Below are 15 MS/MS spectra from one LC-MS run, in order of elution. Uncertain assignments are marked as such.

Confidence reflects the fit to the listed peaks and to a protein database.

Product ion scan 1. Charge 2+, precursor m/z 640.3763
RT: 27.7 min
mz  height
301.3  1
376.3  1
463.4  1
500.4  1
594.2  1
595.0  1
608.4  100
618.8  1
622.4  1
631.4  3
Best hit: [+229.1629]-AAGAGM[+15.9949]ISK[+229.1629]
Est. probability: 90%
Competing matches: nothing close
Molecular formula: C49[13C]8H100N12[15N]2O16S
Precursor neutral mass: 1278.738 Da
Marked peaks:
mz,ion
631.4,parent-H2O 2+

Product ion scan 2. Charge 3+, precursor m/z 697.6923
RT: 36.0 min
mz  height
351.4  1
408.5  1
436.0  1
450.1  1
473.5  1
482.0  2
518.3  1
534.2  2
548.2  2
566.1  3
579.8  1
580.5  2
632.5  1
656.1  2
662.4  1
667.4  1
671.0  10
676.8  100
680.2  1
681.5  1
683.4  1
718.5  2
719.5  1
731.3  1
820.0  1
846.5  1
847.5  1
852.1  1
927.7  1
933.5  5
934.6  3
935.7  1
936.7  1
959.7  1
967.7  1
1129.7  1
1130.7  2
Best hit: [+229.1629]-RWENM[+15.9949]PVSQSLQTNR
Est. probability: 90%
Competing matches: nothing close
Molecular formula: C85[13C]4H144N27[15N]O28S
Precursor neutral mass: 2090.055 Da
Marked peaks:
mz,ion
933.5,y8
1130.7,a7
482.0,b5 2+

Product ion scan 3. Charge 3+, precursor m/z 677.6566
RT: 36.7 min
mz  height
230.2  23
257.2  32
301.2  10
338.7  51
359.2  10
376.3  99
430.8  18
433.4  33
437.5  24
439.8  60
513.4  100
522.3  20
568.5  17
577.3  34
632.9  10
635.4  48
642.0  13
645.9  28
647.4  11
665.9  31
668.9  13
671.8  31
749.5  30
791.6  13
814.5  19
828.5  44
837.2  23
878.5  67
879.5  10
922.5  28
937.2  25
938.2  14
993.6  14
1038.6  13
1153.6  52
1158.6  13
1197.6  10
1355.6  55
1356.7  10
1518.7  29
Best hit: [+229.1629]-EYINEC[+57.0215]DSDYHK[+229.1629]
Est. probability: 99%
Competing matches: nothing close
Molecular formula: C82[13C]8H133N19[15N]2O30S
Precursor neutral mass: 2029.948 Da
Marked peaks:
mz,ion
513.4,y2
376.3,y1
878.5,y5 or b5
439.8,y5 2+ or b5 2+
1355.6,b9
1153.6,y7 or b7
338.7,y3 2+
635.4,b3
828.5,b11 2+
577.3,y7 2+ or b7 2+
257.2,y2 2+
671.8,parent-H2O 3+
749.5,b4
1518.7,b10
837.2,y11 2+
522.3,b2
568.5,b7-H2O 2+ or y7-H2O 2+
993.6,y6
1038.6,b6
642.0,y8 2+
791.6,y4
359.2,b1
1356.7,b9 isotope
632.9,y8-H2O 2+

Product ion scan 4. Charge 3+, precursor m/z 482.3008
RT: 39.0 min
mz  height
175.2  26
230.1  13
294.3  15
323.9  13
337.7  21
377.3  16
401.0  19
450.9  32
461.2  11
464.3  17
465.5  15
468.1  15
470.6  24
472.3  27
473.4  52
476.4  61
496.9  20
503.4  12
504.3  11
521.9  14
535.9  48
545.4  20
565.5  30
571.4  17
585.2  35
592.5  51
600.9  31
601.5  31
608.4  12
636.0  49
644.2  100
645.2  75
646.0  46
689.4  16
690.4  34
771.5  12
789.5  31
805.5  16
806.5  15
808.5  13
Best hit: [+229.1629]-K[+229.1629]SPEGLISR
Est. probability: 99%
Competing matches: nothing close
Molecular formula: C58[13C]8H115N15[15N]2O18
Precursor neutral mass: 1443.881 Da
Marked peaks:
mz,ion
476.4,parent-H2O 3+
592.5,b7 2+
636.0,b8 2+
535.9,b6 2+
450.9,b4 2+
175.2,y1
337.7,y6 2+ or b2 2+
545.4,y5
377.3,y7-H2O 2+ or b3-H2O 2+
294.3,b1 2+
771.5,b3 or y7

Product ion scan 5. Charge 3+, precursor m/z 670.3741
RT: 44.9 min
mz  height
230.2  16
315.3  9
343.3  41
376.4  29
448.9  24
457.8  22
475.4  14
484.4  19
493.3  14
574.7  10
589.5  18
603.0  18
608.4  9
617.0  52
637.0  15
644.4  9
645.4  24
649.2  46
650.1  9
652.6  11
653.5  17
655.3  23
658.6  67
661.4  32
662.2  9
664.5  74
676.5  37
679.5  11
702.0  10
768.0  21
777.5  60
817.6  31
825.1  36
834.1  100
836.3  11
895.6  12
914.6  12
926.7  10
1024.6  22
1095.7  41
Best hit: [+229.1629]-LPPAASEEAHTSNVK[+229.1629]
Est. probability: 99%
Competing matches: nothing close
Molecular formula: C82[13C]8H147N21[15N]2O28
Precursor neutral mass: 2008.100 Da
Marked peaks:
mz,ion
834.1,y14 2+
664.5,parent-H2O 3+
658.6,b11-H2O 2+
777.5,y5
617.0,b10 2+
1095.7,b9
343.3,b1
676.5,y4
661.4,b5-H2O
817.6,b14 2+
376.4,y1
1024.6,b8
457.8,y6 2+
768.0,b13 2+
484.4,y7-H2O 2+
589.5,y3
493.3,y7 2+
475.4,y2
914.6,y6
895.6,b7
679.5,b5
315.3,a1
662.2,b5-H2O isotope
608.4,b4

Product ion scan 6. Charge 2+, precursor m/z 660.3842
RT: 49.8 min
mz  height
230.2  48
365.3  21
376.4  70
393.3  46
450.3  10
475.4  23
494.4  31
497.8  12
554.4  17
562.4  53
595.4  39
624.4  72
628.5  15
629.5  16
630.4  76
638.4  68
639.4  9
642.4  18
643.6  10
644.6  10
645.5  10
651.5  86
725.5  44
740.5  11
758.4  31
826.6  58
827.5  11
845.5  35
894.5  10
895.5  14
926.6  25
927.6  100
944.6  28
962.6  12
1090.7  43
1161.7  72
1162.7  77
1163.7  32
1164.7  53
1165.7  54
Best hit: [+229.1629]-YTTYSVK[+229.1629]
Est. probability: 99%
Competing matches: nothing close
Molecular formula: C56[13C]8H100N10[15N]2O17
Precursor neutral mass: 1318.754 Da
Marked peaks:
mz,ion
927.6,y6
651.5,parent-H2O 2+
376.4,y1
826.6,y5
562.4,y3
393.3,b1
725.5,y4
595.4,b3
845.5,b5
758.4,b4
494.4,b2
944.6,b6
926.6,b6-H2O
475.4,y2
365.3,a1
740.5,b4-H2O

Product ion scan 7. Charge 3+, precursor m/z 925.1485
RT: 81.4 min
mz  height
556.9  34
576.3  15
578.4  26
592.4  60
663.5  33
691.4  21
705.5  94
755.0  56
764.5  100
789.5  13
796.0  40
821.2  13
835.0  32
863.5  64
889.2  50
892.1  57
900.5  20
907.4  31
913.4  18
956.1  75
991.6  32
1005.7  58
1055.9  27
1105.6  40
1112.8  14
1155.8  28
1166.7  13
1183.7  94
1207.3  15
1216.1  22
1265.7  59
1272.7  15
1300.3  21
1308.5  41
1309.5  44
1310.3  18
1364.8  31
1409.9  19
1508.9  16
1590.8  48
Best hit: [+229.1629]-ISRPGMALGAPEVC[+57.0215]NQVTSSQSVR
Est. probability: 99%
Competing matches: nothing close
Molecular formula: C112[13C]4H198N35[15N]O38S2
Precursor neutral mass: 2772.424 Da
Marked peaks:
mz,ion
764.5,y7
1183.7,b10
705.5,b12 2+
956.1,b16 2+
863.5,y8
592.4,b10 2+
1265.7,y11
1005.7,b17 2+
892.1,b15 2+
755.0,b13 2+
1590.8,y14
796.0,y14 2+
1105.6,y10
556.9,b9 2+
663.5,y6
835.0,b14 2+
991.6,y9
1364.8,y12
1155.8,a10
1055.9,b18 2+
1216.1,y23 2+
1300.3,b23 2+
1409.9,b12
1508.9,b13
1207.3,b21 2+ or y23-H2O 2+
576.3,y5
1112.8,b9
1166.7,b10-NH3

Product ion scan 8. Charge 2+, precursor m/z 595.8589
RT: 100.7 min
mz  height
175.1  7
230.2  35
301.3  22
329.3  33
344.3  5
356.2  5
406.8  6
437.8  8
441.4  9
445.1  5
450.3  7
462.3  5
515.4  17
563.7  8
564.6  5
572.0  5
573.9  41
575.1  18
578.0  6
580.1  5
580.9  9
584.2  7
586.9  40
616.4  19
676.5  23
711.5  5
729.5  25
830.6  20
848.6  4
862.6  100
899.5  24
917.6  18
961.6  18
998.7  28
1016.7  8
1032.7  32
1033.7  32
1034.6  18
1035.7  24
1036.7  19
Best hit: [+229.1629]-VWTITSVR
Est. probability: 99%
Competing matches: nothing close
Molecular formula: C52[13C]4H92N13[15N]O14
Precursor neutral mass: 1189.703 Da
Marked peaks:
mz,ion
862.6,y7
586.9,parent-H2O 2+
329.3,b1
998.7,b7-H2O
729.5,b4
899.5,b6-H2O
676.5,y6
301.3,a1
830.6,b5
616.4,b3
917.6,b6
515.4,b2
1016.7,b7
175.1,y1
344.3,y3-NH3
711.5,b4-H2O
462.3,y4

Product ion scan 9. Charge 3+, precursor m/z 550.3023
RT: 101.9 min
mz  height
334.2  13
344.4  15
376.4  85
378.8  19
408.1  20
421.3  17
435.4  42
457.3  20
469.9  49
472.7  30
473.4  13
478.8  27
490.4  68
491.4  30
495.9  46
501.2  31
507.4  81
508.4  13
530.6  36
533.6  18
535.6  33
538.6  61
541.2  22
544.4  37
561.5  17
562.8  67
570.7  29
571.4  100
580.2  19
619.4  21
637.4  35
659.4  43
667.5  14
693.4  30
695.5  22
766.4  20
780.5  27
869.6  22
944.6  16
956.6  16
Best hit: [+229.1629]-HEYPLSWMK[+229.1629]
Est. probability: 99%
Competing matches: nothing close
Molecular formula: C72[13C]8H119N15[15N]2O18S
Precursor neutral mass: 1647.885 Da
Marked peaks:
mz,ion
376.4,y1
507.4,y2
562.8,b7-H2O 2+
495.9,y6 2+
659.4,b3
435.4,b5 2+
544.4,parent-H2O 3+
637.4,b8 2+
693.4,y3
780.5,y4
478.8,b6 2+
869.6,b5
378.8,b4 2+
956.6,b6
508.4,y2 isotope

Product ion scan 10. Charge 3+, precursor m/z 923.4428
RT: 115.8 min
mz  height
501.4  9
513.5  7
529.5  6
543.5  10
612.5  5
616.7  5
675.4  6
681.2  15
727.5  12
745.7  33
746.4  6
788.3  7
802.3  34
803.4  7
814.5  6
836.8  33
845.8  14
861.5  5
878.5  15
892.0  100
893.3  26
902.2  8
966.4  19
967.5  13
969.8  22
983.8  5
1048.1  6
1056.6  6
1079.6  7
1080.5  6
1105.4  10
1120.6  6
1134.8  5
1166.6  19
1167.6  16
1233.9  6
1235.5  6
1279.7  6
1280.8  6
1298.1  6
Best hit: [+229.1629]-GVDC[+57.0215]LSSHFQELSIYQDQEQR
Est. probability: 99%
Competing matches: nothing close
Molecular formula: C115[13C]4H183N32[15N]O41S
Precursor neutral mass: 2767.307 Da
Marked peaks:
mz,ion
802.3,b12 2+
745.7,b11 2+
1166.6,y9
966.4,y7
1167.6,y9 isotope
681.2,b10 2+
845.8,b13 2+
967.5,y7 isotope
1105.4,b17 2+
543.5,b8 2+
501.4,b3
902.2,b14 2+
1079.6,y8
1233.9,b19 2+
1279.7,y10
1080.5,y8 isotope
675.4,y5
861.5,b6
983.8,b15 2+
1134.8,y18 2+

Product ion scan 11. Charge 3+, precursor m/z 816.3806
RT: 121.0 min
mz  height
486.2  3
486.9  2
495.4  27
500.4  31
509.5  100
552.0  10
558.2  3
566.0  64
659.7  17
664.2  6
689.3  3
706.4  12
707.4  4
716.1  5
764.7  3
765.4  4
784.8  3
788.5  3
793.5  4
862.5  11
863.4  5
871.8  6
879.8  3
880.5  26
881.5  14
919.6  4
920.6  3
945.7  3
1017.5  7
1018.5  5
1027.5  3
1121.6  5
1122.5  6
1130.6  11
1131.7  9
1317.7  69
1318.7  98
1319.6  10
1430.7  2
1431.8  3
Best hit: [+229.1629]-EMTDSSHIPVSDMVMYGYR
Est. probability: 99%
Competing matches: nothing close
Molecular formula: C102[13C]4H164N25[15N]O34S3
Precursor neutral mass: 2446.120 Da
Marked peaks:
mz,ion
509.5,b7 2+
1317.7,y11
566.0,b8 2+
500.4,b7-H2O 2+
880.5,b6
659.7,y11 2+
881.5,b6 isotope
706.4,b4
862.5,b6-H2O or y15-H2O 2+
1130.6,b8
1131.7,b8 isotope
664.2,b10 2+
716.1,y12 2+
1121.6,y9
793.5,b5
919.6,y7
689.3,y5
920.6,y7 isotope
945.7,b15 2+
788.5,y6
558.2,y4
1430.7,y12

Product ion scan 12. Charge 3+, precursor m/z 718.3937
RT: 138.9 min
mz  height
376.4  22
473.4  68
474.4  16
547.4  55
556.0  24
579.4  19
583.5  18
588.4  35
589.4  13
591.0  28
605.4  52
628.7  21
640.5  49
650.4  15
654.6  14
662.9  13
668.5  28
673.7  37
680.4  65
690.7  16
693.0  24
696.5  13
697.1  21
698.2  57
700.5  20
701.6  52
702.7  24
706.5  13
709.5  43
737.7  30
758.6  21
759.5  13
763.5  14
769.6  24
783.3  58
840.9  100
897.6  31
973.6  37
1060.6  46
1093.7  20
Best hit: [+229.1629]-AM[+15.9949]TMPPVSPVGAEGPVVLR
Est. probability: 50%
Competing matches: [+229.1629]-AMTM[+15.9949]PPVSPVGAEGPVVLR (prob. 40%)
The peaks do not settle the modification site.
Precursor neutral mass: 2152.159 Da
Marked peaks (first sequence):
mz,ion
680.4,b4
547.4,y11 2+
640.5,y6
1060.6,b8
973.6,b7
897.6,y9
737.7,y15 2+
591.0,y12 2+
769.6,y7
693.0,b12 2+
1093.7,y11
579.4,b9 2+
583.5,y5

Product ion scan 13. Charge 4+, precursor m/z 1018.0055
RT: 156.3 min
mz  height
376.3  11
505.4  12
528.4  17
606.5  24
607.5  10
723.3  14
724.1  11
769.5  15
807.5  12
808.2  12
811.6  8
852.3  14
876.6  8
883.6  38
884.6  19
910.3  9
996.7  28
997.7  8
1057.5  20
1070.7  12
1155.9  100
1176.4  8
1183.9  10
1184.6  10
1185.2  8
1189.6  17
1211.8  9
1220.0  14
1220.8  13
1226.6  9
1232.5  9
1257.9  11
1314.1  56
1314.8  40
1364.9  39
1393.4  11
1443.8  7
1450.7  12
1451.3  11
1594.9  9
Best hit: [+229.1629]-ALNPGESTAC[+57.0215]QSSVAGMEGSVHLITGDSSINYTEK[+229.1629]
Est. probability: 90%
Competing matches: nothing close
Molecular formula: C165[13C]8H280N44[15N]2O62S2
Precursor neutral mass: 4067.993 Da
Marked peaks:
mz,ion
1155.9,y19 2+
1314.1,b24 2+
883.6,y5
996.7,y6
606.5,y3
884.6,y5 isotope
528.4,b3
769.5,y4
1450.7,b27 2+
505.4,y2
1070.7,b9
376.3,y1
1184.6,y20 2+
997.7,y6 isotope
811.6,b6
1443.8,y11

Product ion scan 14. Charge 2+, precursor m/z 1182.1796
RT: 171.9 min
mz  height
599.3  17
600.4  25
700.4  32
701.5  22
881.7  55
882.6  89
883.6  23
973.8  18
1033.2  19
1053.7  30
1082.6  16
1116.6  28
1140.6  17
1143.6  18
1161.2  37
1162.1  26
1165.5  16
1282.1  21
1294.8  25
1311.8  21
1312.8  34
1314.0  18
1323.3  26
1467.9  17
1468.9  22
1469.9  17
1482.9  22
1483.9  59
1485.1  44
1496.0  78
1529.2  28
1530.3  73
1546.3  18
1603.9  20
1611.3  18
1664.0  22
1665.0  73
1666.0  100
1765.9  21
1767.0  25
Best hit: [+229.1629]-LGAQTPVGVSTLEPGQTLLPR
Est. probability: 90%
Competing matches: nothing close
Molecular formula: C102[13C]4H180N27[15N]O32
Precursor neutral mass: 2362.345 Da
Marked peaks:
mz,ion
881.7,y8
700.4,b5
1294.8,y12-NH3
1482.9,b13
1664.0,y16
1311.8,y12
973.8,y19-H2O 2+
599.3,y5 or b4
1467.9,y14

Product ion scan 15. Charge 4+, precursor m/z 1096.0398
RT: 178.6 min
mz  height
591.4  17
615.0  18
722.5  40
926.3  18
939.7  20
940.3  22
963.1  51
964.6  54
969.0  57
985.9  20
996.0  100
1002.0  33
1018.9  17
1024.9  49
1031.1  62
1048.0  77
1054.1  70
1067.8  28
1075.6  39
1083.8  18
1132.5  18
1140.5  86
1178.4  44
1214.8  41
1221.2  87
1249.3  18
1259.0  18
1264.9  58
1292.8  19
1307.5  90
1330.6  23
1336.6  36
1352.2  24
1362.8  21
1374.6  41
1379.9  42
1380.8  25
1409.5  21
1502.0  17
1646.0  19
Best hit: [+229.1629]-SMIGEPTNFVHTAHVGSGDLFSGMNSVSSIQNQMQSK[+229.1629]
Est. probability: 90%
Competing matches: nothing close
Molecular formula: C181[13C]8H300N50[15N]2O61S3
Precursor neutral mass: 4380.130 Da
Marked peaks:
mz,ion
964.6,y6
1379.9,y10
722.5,y4
1380.8,y10 isotope
1362.8,y10-NH3
939.7,b25 3+
1292.8,y9
926.3,b15 2+
591.4,y3
1502.0,b27 2+

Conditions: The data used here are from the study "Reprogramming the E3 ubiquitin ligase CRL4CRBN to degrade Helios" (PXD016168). The sample is from Homo sapiens. Sample conditions: run type: fraction series; strain: Jurkat; material: cells; health: T-cell acute lymphoblastic leukemia cell line; time: 4 hours; tmt channels: vehicle (DMSO) x3, ALV1 1 µM, ALV2 1 µM; fraction: 16. For digestion, trypsin was used. How were the spectra acquired? On Orbitrap Fusion Lumos, using CID. The fragment scans are low resolution (about ±0.5 m/z).